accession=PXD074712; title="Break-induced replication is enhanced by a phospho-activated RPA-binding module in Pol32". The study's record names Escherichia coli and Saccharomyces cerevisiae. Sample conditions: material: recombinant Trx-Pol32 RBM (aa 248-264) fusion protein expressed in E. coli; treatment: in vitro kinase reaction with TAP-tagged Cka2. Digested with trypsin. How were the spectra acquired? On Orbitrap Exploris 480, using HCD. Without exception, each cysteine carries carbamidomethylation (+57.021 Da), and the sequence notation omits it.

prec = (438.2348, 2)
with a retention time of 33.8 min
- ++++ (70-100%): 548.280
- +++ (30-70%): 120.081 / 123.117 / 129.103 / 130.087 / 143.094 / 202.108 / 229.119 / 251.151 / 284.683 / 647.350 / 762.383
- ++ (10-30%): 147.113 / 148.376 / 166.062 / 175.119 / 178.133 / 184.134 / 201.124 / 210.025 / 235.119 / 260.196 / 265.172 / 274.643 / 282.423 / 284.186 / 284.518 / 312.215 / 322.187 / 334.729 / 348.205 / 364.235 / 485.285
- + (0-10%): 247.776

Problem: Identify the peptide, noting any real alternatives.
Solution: IDVPEFR
Match confidence: 0.95
Also possible: none

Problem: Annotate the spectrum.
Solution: 175.119 (y1); 322.187 (y2); 548.280 (y4); 274.643 (y4^2); 647.350 (y5); 762.383 (y6); 229.119 (b2); 201.124 (a2); 120.081 (Imm-F)

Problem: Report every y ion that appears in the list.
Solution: y1, y2, y4, y5 and y6.

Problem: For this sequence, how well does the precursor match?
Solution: Since the calculated m/z is 438.2347, the error works out to +0.2 ppm.

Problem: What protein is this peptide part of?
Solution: D-2-hydroxyglutarate dehydrogenase (ydiJ, P77748, Escherichia coli), residues 687 to 693.